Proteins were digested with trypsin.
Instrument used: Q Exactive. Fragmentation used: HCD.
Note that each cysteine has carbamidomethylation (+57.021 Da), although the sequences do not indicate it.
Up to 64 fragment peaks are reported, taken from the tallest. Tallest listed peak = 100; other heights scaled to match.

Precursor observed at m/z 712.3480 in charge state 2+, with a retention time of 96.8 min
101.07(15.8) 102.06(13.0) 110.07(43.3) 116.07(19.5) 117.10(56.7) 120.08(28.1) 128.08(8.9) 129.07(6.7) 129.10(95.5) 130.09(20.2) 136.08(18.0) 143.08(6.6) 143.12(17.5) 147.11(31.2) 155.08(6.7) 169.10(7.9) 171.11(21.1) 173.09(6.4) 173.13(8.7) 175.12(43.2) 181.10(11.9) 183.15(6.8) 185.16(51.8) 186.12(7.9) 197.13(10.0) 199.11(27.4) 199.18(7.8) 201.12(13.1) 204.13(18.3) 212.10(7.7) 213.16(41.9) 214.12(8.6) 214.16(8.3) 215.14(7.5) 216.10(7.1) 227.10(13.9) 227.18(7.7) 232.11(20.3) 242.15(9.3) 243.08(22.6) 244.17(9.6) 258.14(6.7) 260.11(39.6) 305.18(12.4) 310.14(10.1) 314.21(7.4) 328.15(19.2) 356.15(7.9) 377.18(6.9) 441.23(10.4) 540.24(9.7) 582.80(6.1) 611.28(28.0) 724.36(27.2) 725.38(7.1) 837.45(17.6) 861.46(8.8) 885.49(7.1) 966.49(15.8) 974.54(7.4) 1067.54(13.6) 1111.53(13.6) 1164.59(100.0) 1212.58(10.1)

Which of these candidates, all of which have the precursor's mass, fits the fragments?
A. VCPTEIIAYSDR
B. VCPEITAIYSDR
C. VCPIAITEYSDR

VCPTEIIAYSDR, choice A. Matched b and y ions by option: 11 for A, 8 for B and 7 for C.

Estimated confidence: 99%
Ion assignments: 175.12: y_1, 377.18: y_3, 540.24: y_4, 611.28: y_5, 724.36: y_6, 837.45: y_7, 966.49: y_8, 1067.54: y_9, 1164.59: y_10, 582.80: y_10^2, 260.11: b_2, 232.11: a_2, 310.14: int. PTE-H2O, 328.15: int. PTE, 441.23: int. PTEI, 102.06: imm E, 136.08: imm Y